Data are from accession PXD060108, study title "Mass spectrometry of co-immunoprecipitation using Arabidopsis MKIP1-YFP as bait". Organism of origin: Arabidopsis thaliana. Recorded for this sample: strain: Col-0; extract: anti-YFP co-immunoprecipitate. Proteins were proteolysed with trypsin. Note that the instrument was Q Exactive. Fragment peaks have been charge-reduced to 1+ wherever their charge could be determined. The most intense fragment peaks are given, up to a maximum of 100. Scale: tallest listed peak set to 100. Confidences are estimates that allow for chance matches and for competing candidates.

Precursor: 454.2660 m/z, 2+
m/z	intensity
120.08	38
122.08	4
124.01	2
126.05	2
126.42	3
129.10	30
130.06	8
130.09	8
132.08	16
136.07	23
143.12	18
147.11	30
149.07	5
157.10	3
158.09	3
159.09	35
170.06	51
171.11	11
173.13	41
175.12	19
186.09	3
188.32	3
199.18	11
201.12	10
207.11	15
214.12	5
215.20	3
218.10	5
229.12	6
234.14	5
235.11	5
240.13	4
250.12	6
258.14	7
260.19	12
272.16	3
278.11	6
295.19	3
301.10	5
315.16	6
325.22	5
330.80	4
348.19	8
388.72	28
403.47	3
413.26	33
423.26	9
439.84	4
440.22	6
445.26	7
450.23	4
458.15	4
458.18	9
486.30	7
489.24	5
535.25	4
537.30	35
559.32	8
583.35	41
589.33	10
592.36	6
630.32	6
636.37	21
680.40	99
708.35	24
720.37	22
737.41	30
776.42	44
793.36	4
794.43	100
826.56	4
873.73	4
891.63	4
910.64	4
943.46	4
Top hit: LGTVNYLK, confident, 99%
PTMs: none
Molecular formula: C42H70N10O12
Calculated monoisotopic mass: 906.5175 Da
Explained intensity: 40%
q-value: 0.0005
Matched peaks:
ion	m/z
y1-H2O+	129.10
y1-NH3+	130.09
imm Y	136.07
a2+	143.12
y1+	147.11
b2+	171.11
internal GTV-H2O	240.13
internal GTV	258.14
y2+	260.19
b3+	272.16
internal TVN	315.16
y7-H2O++	388.72
y3+	423.26
prec-H2O++	445.26
y4+	537.30
b6-H2O+	630.32
y5+	636.37
y6+	737.41
y7-H2O+	776.42
y7+	794.43